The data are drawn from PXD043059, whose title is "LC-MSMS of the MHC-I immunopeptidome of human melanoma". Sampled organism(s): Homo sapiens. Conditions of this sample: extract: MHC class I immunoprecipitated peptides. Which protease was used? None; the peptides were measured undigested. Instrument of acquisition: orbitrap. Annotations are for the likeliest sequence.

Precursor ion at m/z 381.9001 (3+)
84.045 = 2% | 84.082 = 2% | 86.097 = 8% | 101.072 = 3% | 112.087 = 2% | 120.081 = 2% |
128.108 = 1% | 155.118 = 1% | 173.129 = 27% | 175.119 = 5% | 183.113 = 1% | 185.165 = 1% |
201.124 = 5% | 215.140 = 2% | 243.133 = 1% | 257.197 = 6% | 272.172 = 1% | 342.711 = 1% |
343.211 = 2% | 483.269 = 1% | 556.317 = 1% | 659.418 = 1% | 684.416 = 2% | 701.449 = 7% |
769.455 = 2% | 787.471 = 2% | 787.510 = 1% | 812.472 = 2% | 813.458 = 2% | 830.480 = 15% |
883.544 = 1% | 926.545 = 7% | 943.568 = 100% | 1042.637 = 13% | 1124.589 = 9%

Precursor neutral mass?
Neutral mass = 3 × (m/z − 1.00728) = 1142.678 Da.

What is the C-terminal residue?
R, that is, arginine.

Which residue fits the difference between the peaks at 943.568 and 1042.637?
The separation is 99.069, consistent with valine (V) at residue mass 99.068.

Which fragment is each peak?
175.119: y1
701.449: y5
830.480: y6
943.568: y7
1042.637: y8
201.124: b2
556.317: y4-17
342.711: y5-17^2
812.472: y6-18
813.458: y6-17
926.545: y7-17
183.113: b2-18
173.129: a2
215.140: internal IE-28
243.133: internal IE
84.045: immonium E-18
84.082: immonium K-17
86.097: immonium L/I
112.087: immonium R-17

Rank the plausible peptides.
TVIEKLRER
How sure: 99%
Could also be: none found

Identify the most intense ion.
The signal at m/z 943.568 is annotated y7: the last 7 residues (IEKLRER), charge 1+.

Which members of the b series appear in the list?
b2.

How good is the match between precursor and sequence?
Using the theoretical m/z of 381.8997, one obtains an error of +1.1 ppm.

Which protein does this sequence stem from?
Zinc finger protein 507 (ZNF507, Q8TCN5), residues 589 to 597.